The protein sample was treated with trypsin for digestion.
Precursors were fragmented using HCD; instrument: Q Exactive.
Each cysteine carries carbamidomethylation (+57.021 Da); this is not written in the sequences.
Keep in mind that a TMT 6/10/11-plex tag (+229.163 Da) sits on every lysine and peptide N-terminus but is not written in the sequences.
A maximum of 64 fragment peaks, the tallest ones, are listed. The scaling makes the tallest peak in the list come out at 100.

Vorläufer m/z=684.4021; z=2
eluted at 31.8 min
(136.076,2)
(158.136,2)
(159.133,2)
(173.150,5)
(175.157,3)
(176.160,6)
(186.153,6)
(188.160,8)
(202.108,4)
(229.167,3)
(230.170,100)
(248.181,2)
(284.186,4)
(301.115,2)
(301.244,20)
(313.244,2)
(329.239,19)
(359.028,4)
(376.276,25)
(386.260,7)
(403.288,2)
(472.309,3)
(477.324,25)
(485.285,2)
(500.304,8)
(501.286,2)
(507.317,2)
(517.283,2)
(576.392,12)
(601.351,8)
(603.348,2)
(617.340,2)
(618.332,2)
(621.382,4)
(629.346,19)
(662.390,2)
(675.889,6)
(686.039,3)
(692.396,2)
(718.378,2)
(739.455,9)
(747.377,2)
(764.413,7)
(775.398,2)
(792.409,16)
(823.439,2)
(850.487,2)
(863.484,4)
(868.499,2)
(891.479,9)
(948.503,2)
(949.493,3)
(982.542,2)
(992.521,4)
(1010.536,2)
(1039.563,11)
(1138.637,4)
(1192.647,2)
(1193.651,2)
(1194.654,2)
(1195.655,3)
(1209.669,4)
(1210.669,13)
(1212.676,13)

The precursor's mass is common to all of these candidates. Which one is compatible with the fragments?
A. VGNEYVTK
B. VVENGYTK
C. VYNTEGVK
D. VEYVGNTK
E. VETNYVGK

Choose A, VGNEYVTK.

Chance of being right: 0.99
Ion assignments: 136.076 Imm-Y, 230.170 intact tag, 301.115 GNE internal, 301.244 a1, 329.239 b1, 376.276 y1, 386.260 b2, 472.309 a3, 477.324 y2, 500.304 b3, 576.392 y3, 601.351 a4, 629.346 b4, 675.889 precursor-NH3²⁺, 739.455 y4, 764.413 a5, 792.409 b5, 850.487 y5-H2O, 863.484 a6, 868.499 y5, 891.479 b6, 982.542 y6, 992.521 b7, 1039.563 y7